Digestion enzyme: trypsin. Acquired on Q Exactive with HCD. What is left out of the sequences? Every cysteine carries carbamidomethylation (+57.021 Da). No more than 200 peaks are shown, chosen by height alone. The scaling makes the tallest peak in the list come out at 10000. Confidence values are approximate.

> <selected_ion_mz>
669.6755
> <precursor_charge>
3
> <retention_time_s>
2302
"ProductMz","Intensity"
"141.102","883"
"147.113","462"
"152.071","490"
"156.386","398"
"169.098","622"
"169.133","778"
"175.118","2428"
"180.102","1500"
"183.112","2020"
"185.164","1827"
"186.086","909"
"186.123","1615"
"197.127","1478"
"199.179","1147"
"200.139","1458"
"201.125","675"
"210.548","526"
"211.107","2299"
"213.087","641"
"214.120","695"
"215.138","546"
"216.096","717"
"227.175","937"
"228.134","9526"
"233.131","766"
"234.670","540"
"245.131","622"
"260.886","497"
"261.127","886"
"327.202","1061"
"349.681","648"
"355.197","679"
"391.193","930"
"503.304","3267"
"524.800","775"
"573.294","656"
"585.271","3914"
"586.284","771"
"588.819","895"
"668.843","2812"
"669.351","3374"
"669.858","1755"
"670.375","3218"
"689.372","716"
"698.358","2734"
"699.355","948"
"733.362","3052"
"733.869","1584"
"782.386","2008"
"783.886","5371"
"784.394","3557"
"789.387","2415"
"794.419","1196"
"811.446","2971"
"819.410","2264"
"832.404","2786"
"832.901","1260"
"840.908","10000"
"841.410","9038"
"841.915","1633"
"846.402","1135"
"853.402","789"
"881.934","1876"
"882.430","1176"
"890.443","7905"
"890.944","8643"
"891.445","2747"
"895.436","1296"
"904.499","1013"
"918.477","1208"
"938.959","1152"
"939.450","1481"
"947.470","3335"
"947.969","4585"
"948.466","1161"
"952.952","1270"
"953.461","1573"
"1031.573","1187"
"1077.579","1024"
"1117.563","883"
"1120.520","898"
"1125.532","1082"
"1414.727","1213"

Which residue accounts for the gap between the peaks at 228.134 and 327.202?
A difference of 99.068 is observed; it matches valine (V), residue mass 99.068.

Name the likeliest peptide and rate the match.
1. INVNTECQLVFADATRR (prob. 99%)

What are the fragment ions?
175.118: y1, 186.123: internal-NV-CO, 200.139: a2, 211.107: b2-NH3, 214.120: internal-NV, 216.096: internal-NT, 228.134: b2, 327.202: b3, 503.304: y4, 524.800: y9++, 689.372: y6, 733.362: y12++, 733.869: y12++ 13C, 783.886: y13++, 784.394: y13++ 13C, 819.410: y7-NH3, 832.404: y14-NH3++, 832.901: y14-NH3++ 13C, 840.908: y14++, 841.410: y14++ 13C, 841.915: y14++ 13C2, 881.934: y15-NH3++, 882.430: y15-NH3++ 13C, 890.443: y15++, 890.944: y15++ 13C, 891.445: y15++ 13C2, 918.477: y8-NH3, 938.959: y16-NH3++, 947.470: y16++, 947.969: y16++ 13C, 948.466: y16++ 13C2

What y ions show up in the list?
y1, y4, y6, y9, y12, y13, y14, y15 and y16.

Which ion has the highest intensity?
The peak at m/z 840.908 is the ion y14++, which here means the last 14 residues (NTECQLVFADATRR), charge 2+.